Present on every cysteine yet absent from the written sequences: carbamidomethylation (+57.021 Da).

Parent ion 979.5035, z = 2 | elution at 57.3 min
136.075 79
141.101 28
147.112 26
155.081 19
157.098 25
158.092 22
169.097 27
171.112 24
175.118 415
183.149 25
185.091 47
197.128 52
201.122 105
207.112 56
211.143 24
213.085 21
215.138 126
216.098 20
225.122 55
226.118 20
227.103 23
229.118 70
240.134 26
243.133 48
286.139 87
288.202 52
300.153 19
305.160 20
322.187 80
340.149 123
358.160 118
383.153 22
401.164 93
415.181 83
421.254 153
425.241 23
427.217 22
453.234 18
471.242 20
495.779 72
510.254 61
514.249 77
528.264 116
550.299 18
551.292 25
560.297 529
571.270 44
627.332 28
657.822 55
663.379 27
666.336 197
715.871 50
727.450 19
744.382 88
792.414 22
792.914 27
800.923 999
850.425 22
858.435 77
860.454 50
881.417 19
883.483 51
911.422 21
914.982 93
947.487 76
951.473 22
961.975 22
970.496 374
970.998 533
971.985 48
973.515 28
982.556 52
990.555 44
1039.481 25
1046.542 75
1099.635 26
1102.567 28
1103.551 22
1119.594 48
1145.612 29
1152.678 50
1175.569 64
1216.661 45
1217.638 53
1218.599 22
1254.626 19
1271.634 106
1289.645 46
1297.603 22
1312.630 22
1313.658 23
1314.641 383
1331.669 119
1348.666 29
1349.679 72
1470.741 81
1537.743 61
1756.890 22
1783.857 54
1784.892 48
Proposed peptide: EIDIGVPDENGRLEVFR, firm
Modified residues: none | Molecular formula: C85H136N24O29 | Monoisotopic mass: 1956.9905 Da | Precursor mass error: +1.0 ppm | Matched intensity: 74% | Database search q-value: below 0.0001 | From protein: Cell division cycle protein 48 (hCdc48, B5Y3R0)
Identified fragments:
internal GV 157.098
y1-NH3 158.092
internal IG 171.112
y1 175.118
internal PD-CO 185.091
internal VP 197.128
internal ID-CO 201.122
internal PD 213.085
a2 215.138
b2-H2O 225.122
internal ID 229.118
b2 243.133
internal DIG 286.139
y2-NH3 305.160
y2 322.187
b3-H2O 340.149
b3 358.160
y3 421.254
b4-H2O 453.234
b4 471.242
y8^2 495.779
b5-H2O 510.254
b5 528.264
y4 550.299
y9-H2O^2 551.292
y9^2 560.297
b6 627.332
y11-NH3^2 657.822
y5 663.379
y11^2 666.336
y12^2 715.871
y13^2 744.382
y14-NH3^2 792.414
y14-NH3^2 M+1 792.914
y14^2 800.923
y15^2 858.435
y16^2 914.982
prec-H2O^2 970.496
prec-H2O^2 M+1 970.998
y8-NH3 973.515
y8 990.555
y9-NH3 1102.567
y9 1119.594
y11-H2O 1313.658
y11-NH3 1314.641
y11 1331.669
y13-NH3 1470.741
b14 1537.743

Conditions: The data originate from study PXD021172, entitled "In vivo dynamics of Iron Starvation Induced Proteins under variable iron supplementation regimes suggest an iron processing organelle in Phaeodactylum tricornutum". Source organism: Phaeodactylum tricornutum. The sample: material: cells. The peptides result from digestion with trypsin. Acquired on Q Exactive Plus.